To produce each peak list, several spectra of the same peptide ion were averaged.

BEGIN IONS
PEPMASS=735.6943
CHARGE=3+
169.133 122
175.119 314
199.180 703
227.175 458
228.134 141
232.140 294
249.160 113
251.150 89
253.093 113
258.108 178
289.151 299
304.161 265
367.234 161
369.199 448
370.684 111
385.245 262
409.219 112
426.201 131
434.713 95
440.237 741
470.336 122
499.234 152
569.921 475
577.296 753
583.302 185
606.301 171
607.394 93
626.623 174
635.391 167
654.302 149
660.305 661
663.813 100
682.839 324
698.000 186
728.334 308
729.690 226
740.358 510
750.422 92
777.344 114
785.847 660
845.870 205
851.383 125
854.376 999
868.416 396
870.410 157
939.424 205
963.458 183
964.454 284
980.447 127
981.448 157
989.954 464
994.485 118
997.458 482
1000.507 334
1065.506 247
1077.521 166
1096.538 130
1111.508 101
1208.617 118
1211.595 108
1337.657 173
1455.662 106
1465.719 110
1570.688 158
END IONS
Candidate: LLTGIHN[+0.9840]EDTIEQYHAHGR, 0.99
Theoretical neutral mass: 2204.0610 Da; From protein: Argininosuccinate synthase (argG, P0A6E4); Protein's organism: Escherichia coli
Labelled peaks: 175.119 = y1; 232.140 = y2; 369.199 = y3; 440.237 = y4; 577.296 = y5; 289.151 = y5++; 740.358 = y6; 370.684 = y6++; 868.416 = y7; 434.713 = y7++; 997.458 = y8; 499.234 = y8++; 1211.595 = y10; 606.301 = y10++; 663.813 = y11++; 1455.662 = y12; 728.334 = y12++; 1570.688 = y13; 785.847 = y13++; 854.376 = y14++; 939.424 = y16++; 626.623 = y16+++; 989.954 = y17++; 660.305 = y17+++; 698.000 = y18+++; 227.175 = b2; 385.245 = b4; 635.391 = b6; 994.485 = b9; 1208.617 = b11; 1337.657 = b12; 1465.719 = b13; 851.383 = y7-NH3; 426.201 = y7-NH3++; 845.870 = y14-NH3++; 981.448 = y17-NH3++; 367.234 = b4-H2O; 1077.521 = b10-H2O; 199.180 = a2; 607.394 = a6; 729.690 = parent-H2O+++; 251.150 = int(IH); 253.093 = int(HN[+0.9840]); 258.108 = int(EQ); 409.219 = int(TGIH)

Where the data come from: Sample organism: Escherichia coli. The experiment used HCD for fragmentation.